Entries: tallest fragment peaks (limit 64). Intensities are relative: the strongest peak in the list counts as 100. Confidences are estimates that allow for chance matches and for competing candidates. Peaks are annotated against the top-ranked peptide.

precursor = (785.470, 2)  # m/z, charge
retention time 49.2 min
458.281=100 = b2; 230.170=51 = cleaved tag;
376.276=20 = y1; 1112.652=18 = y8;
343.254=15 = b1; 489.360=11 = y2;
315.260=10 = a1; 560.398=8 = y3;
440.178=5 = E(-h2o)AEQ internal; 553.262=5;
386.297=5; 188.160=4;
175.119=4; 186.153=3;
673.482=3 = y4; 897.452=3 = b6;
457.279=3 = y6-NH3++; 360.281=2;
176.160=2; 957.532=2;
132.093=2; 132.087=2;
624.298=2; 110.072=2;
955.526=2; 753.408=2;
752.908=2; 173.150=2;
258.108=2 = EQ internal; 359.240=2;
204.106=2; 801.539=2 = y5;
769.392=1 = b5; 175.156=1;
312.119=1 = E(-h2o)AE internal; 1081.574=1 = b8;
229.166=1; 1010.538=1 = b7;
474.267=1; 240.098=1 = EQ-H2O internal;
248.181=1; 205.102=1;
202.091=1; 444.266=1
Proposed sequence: (tmt)-LDE(-h2o)AEQLALK(tmt)
Estimated confidence: less likely, 30%
Alternatives: (tmt)-LDE(-h2o)AEQIALK(tmt) [less likely, 30%]; (tmt)-LDEAE(-h2o)QLALK(tmt) [less likely, 30%]
Precursor neutral mass: 1568.925 Da

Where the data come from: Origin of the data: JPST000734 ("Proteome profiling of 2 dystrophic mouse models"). Organism of origin: Mus musculus. The sample: strain: C57BL/6 background; material: tibialis anterior muscle; health: mixed: healthy and Duchenne muscular dystrophy models; time: 16 weeks of age; multiplexed genotypes: wild type, mdx, mdx52 (3 mice each); fraction: IEF fraction 37. Digestion was done with trypsin. The spectra come from Q Exactive, and fragmentation was by HCD.